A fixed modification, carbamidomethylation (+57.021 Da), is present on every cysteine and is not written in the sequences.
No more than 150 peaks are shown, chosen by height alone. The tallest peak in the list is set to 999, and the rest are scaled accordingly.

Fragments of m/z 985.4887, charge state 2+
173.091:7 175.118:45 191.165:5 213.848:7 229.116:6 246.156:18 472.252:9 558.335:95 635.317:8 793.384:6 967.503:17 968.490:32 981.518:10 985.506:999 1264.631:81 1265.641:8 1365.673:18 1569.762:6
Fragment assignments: 175.12 y1 | 246.16 y2 | 472.25 y4 | 635.32 y5 | 981.52 y8 | 1264.63 y11 | 1365.67 y12 | 1569.76 y14 | 229.12 b2 | 173.09 internal AT | 1265.64 y11 isotope
Sequence: LDATGFTPADKAFYPEAR (confidence 0.99)
Modifications: none; Calculated mass: 1968.9581 Da; Bond coverage: 9 of 17; Measured neutral mass: 1968.963 Da; Residues whose order the peaks leave open: L1-D2, A3-T4, G5-F6, P8-D10, K11-F13, P15-E16

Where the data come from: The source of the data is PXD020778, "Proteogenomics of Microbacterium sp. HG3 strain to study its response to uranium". The analysed material came from Microbacterium sp. Conditions of this sample: strain: HG3. Proteolytic enzyme: trypsin. Which instrument? Q Exactive HF.